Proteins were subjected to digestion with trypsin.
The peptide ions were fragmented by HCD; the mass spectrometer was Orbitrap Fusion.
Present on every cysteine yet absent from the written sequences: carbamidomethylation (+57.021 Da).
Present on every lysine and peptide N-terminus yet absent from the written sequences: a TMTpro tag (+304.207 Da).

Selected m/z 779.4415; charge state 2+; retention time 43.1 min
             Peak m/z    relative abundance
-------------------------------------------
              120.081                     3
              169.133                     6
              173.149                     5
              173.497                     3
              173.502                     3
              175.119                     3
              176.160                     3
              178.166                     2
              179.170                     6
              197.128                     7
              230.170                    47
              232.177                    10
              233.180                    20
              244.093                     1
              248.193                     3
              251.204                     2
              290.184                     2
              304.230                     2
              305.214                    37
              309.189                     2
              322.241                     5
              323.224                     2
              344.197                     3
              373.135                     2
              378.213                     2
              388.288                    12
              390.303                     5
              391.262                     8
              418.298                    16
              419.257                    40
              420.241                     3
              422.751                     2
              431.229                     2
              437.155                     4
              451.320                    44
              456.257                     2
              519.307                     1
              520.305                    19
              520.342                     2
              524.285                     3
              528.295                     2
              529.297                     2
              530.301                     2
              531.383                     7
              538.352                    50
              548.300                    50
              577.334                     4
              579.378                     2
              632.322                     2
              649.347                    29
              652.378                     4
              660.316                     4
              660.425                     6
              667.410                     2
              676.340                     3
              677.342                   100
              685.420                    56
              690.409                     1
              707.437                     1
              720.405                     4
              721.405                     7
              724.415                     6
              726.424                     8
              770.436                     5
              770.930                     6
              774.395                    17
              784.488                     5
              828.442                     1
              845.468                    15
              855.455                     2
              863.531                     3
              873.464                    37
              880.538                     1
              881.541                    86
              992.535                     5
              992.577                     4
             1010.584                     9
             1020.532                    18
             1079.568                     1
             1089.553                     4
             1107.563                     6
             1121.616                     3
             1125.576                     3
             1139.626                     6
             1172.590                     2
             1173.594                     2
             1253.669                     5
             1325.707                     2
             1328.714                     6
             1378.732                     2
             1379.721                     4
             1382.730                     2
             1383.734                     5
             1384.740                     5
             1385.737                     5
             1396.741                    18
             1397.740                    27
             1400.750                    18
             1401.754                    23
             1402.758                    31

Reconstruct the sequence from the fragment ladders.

The precursor is at m/z 779.4415, its charge is 2+, and its neutral mass is 1556.868 Da.

y series, C-terminal end first, starting from the mass of water plus a proton (19.018):
y1 451.320: +432.302 = K(+304.21)
y2 538.352: +87.032 = S
y3 685.420: +147.068 = F
y4 784.488: +99.068 = V
y5 881.541: +97.053 = P
y6 1010.584: +129.043 = E
y7 1139.626: +129.042 = E
Between the last y ion and the whole peptide (MH+): 418.25 = N with the terminal +304.21

b ions: N-terminus first, starting mass one proton (1.007):
b1 419.257: +418.250 = N with the terminal +304.21
b2 548.300: +129.043 = E
b3 677.342: +129.042 = E
b4 774.395: +97.053 = P
b5 873.464: +99.069 = V
b6 1020.532: +147.068 = F
b7 1107.563: +87.031 = S
Interval from the last b ion to the full peptide (MH+ less H2O): 432.30 = K(+304.21)

The matched peptide is NEEPVFSK, calculated mass 1556.870 Da.

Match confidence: very high
Fragment ions: {"120.081": "imm F", "169.133": "int. PV-CO", "197.128": "int. PV", "305.214": "whole tag", "344.197": "int. PVF", "391.262": "a1", "419.257": "b1", "431.229": "int. PVFS", "451.320": "y1", "520.305": "a2", "520.342": "y2-H2O", "538.352": "y2", "548.300": "b2", "649.347": "a3", "660.316": "b3-NH3", "667.410": "y3-H2O", "677.342": "b3", "685.420": "y3", "770.436": "p-H2O^2", "770.930": "p-NH3^2", "774.395": "b4", "784.488": "y4", "845.468": "a5", "855.455": "b5-H2O", "863.531": "y5-H2O", "873.464": "b5", "881.541": "y5", "992.535": "a6", "992.577": "y6-H2O", "1010.584": "y6", "1020.532": "b6", "1079.568": "a7", "1089.553": "b7-H2O", "1107.563": "b7", "1121.616": "y7-H2O", "1139.626": "y7"}